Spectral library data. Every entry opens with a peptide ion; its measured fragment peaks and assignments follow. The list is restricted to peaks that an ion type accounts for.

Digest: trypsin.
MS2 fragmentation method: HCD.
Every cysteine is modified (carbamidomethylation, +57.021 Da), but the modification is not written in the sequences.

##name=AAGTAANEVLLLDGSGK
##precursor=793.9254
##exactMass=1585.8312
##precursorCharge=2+
mass | Rel. Int. | assignment
143.081 | 16 | b2+
147.113 | 11 | y1+
159.076 | 12 | int GT
204.134 | 15 | y2+
283.140 | 36 | b4-H2O+
301.151 | 16 | b4+
348.190 | 51 | y4+
354.178 | 61 | b5-H2O+
372.187 | 18 | b5+
425.215 | 11 | b6-H2O+
445.209 | 14 | y5-H2O+
463.217 | 100 | y5+
558.285 | 13 | y6-H2O+
576.297 | 70 | y6+
689.385 | 63 | y7+
785.387 | 18 | b9+
802.469 | 92 | y8+
901.542 | 61 | y9+
1030.576 | 46 | y10+
1031.578 | 47 | y10+ M+1
1144.624 | 65 | y11+
1215.662 | 83 | y12+
1286.687 | 32 | y13+
1287.699 | 44 | y13+ M+1
//
Confidence in the match: 0.99

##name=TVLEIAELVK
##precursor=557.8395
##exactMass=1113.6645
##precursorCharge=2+
mass | Rel. Int. | assignment
147.113 | 10 | y1+
173.129 | 100 | a2+
201.123 | 42 | b2+
246.181 | 4 | y2+
314.171 | 17 | int EIA
314.206 | 5 | b3+
356.217 | 4 | int LEI
359.266 | 9 | y3+
427.256 | 4 | int LEIA
443.214 | 8 | int EIAE
488.309 | 8 | y4+
672.429 | 22 | y6+
801.476 | 39 | y7+
914.557 | 42 | y8+
//
Confidence in the match: 0.99